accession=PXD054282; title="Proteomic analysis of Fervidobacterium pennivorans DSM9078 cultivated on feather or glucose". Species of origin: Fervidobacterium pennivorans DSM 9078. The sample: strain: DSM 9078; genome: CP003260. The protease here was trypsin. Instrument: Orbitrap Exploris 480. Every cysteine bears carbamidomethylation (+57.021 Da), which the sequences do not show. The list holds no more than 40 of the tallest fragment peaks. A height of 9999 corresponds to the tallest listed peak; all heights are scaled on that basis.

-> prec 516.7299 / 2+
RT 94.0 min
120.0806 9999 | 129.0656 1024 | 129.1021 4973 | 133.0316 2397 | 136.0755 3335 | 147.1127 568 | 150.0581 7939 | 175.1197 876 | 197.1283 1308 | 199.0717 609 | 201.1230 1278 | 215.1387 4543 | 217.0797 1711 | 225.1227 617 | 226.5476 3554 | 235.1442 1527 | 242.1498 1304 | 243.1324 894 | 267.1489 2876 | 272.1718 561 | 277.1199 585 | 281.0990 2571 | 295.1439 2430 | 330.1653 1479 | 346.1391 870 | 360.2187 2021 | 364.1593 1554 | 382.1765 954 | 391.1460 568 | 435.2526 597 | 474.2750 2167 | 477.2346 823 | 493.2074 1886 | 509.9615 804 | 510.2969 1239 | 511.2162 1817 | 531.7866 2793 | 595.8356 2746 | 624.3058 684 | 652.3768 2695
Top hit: FFSEIQMM
Chance of being right: 0.99
Lower-ranked matches: none
Elemental formula: C47H69N9O13S2 | Monoisotopic mass: 1031.4456 Da | Share of listed intensity explained: 41% | Cleavages seen: 6 of 7 | Protein's organism: Fervidobacterium pennivorans | Residues whose order the peaks leave open: none
What each peak is: y1 150.0581; y2 281.0990; b2 295.1439; b3 382.1765; b4 511.2162; b5 624.3058; y3-H2O 391.1460; b4-H2O 493.2074; a2 267.1489; int SEI 330.1653; int FSEI 477.2346; Imm-F 120.0806